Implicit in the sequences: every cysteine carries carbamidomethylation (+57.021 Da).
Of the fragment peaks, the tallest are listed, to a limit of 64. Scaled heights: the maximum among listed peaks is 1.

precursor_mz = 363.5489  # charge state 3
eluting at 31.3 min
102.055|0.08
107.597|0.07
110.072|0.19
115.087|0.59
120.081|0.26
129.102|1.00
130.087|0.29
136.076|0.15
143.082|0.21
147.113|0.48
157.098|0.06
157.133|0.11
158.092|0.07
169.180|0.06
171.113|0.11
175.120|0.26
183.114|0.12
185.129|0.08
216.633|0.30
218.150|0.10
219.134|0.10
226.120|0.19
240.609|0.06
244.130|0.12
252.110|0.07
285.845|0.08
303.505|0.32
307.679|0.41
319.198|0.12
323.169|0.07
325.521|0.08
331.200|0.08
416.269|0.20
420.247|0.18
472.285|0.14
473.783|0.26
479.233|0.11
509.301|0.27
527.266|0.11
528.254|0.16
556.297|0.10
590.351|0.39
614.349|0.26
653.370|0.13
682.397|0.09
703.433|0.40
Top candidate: AADKLGLTTAK [99%]
PTMs: none
Molecular formula: C47H85N13O16
Error: +1.1 ppm
Explained intensity: 49%
Order not fixed by the main ion series: G6-L7
Assigned peaks: 115.087 = a2, 129.102 = y1-H2O, 130.087 = y1-NH3, 143.082 = b2, 147.113 = y1, 218.150 = y2, 319.198 = y3, 416.269 = y8++, 420.247 = y4, 473.783 = y9++, 509.301 = y10++, 590.351 = y6, 703.433 = y7

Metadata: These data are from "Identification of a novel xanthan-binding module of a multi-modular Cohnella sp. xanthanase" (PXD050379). Sampled organism(s): Cohnella sp. Sample details: strain: 56 VKM B-36720; genome: JAZDQE000000000; material: culture supernatant (secretome); extract: in-gel tryptic digest. Digested with trypsin. MS2 spectra: HCD, acquired on Q Exactive HF.